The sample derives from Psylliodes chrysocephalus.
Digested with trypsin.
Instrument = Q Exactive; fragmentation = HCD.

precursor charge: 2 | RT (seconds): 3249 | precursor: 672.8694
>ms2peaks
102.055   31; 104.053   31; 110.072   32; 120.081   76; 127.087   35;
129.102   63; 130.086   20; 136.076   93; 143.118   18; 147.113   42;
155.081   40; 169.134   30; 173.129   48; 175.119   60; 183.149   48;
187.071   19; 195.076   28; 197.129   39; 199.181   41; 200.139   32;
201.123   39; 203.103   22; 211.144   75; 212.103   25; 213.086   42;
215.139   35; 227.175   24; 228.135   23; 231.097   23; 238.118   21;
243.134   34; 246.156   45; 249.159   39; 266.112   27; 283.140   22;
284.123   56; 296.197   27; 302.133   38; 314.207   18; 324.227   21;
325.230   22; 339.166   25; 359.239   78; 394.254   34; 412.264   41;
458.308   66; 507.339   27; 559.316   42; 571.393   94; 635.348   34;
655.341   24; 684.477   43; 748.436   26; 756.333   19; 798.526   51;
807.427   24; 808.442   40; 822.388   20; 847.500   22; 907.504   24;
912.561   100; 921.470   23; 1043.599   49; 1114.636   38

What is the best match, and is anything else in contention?
ETAMNNLLVIAR
Posterior probability: 99%

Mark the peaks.
y8 at 912.561 | y5 at 571.393 | y3 at 359.239 | y4 at 458.308 | y1 at 175.119 | b3-H2O at 284.123 | y7 at 798.526 | y9 at 1043.599 | y2 at 246.156 | y6 at 684.477 | b2-H2O at 213.086 | b3 at 302.133 | y10 at 1114.636 | imm(M) at 104.053 | a1 at 102.055 | b2 at 231.097 | a2 at 203.103 | b7-H2O at 756.333